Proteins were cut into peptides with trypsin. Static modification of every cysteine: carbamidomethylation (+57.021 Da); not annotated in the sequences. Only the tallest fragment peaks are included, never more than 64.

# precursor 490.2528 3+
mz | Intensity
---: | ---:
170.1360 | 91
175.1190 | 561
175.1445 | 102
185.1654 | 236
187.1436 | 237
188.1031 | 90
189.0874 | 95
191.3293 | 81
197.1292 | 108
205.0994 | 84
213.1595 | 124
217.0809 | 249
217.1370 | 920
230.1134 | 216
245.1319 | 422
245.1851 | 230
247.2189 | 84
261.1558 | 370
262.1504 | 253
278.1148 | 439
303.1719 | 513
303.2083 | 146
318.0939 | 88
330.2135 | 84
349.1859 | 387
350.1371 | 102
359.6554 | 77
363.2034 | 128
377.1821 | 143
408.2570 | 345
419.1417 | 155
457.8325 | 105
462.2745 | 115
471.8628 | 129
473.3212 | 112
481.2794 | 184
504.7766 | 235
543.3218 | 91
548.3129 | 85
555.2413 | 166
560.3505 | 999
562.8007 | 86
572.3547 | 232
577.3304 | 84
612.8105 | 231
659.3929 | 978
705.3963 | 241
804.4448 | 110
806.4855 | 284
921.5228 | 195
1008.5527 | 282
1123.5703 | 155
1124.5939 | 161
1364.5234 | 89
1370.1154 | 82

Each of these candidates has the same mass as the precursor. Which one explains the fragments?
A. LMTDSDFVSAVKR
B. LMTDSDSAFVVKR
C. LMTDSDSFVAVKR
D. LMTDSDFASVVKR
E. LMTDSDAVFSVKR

A (LMTDSDFVSAVKR). How many b and y ions does each candidate match? 12 for A, 9 for B, 10 for C, 10 for D and 9 for E.

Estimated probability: 0.99
Peak assignments: 175.1190 [y1], 303.2083 [y2], 473.3212 [y4], 560.3505 [y5], 330.2135 [y6²⁺], 806.4855 [y7], 921.5228 [y8], 1008.5527 [y9], 504.7766 [y9²⁺], 1123.5703 [y10], 612.8105 [y11²⁺], 245.1319 [b2], 543.3218 [y5-NH3], 217.1370 [a2], 318.0939 [internal DSD], 350.1371 [internal SDF], 419.1417 [internal TDSD]